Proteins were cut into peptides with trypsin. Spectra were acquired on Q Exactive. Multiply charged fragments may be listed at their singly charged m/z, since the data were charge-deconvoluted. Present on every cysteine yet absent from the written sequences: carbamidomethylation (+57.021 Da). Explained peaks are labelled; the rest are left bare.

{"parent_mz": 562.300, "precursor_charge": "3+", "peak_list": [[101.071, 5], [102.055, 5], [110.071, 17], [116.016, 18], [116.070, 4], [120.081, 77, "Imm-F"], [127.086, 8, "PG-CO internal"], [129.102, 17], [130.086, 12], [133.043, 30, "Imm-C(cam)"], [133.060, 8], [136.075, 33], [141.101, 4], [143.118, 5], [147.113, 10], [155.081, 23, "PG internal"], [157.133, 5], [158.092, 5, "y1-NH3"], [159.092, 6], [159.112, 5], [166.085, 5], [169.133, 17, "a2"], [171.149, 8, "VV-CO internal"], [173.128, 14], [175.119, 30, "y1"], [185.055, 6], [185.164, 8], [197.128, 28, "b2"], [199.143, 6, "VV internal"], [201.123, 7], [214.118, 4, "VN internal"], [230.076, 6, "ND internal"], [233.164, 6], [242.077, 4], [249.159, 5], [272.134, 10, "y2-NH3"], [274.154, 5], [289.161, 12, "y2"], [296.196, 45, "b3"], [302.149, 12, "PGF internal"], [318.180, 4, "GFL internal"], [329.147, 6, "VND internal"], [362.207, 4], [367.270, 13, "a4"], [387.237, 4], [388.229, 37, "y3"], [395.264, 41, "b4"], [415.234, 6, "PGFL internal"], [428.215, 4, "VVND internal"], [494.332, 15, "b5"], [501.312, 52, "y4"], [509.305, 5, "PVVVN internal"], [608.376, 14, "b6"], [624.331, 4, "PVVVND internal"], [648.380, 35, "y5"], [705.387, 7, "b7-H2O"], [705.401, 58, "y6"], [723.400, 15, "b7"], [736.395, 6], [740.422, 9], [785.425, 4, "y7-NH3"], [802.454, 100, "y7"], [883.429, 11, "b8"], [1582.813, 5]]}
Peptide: VPVVVNDCPGFLVNR [0.98]
Explained intensity: 76% | Cleavages seen: 13 of 14 | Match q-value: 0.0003